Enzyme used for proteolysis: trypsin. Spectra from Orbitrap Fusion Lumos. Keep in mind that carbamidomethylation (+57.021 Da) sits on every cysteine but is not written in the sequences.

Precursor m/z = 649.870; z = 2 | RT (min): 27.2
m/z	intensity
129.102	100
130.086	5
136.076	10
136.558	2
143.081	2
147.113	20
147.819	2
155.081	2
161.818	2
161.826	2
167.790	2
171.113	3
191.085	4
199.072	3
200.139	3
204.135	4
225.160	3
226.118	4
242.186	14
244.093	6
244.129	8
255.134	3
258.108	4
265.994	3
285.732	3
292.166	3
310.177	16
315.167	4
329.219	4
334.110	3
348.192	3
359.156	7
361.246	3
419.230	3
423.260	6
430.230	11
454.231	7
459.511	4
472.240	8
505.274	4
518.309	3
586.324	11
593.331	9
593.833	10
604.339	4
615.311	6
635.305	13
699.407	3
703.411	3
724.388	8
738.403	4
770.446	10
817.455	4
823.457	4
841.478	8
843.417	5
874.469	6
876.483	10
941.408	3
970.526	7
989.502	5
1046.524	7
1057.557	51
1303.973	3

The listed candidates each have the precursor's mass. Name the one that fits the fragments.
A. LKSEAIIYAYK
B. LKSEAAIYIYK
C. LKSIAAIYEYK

B
Matched b and y ions by option: 9 for A, 13 for B and 7 for C.

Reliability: 0.99
Peak labels:
y_1-H2O 129.102
y_1-NH3 130.086
imm. Y 136.076
y_1 147.113
b_2-NH3 225.160
b_2 242.186
y_2-H2O 292.166
y_2 310.177
b_3 329.219
int(AIY) 348.192
int(SEAA) 359.156
int(AAIY) 419.230
y_3 423.260
b_8-NH3^2 430.230
y_4 586.324
y_10^2 593.331
y_10^2 M+1 593.833
y_5 699.407
y_6 770.446
y_7 841.478
b_8 876.483
y_8 970.526
y_9 1057.557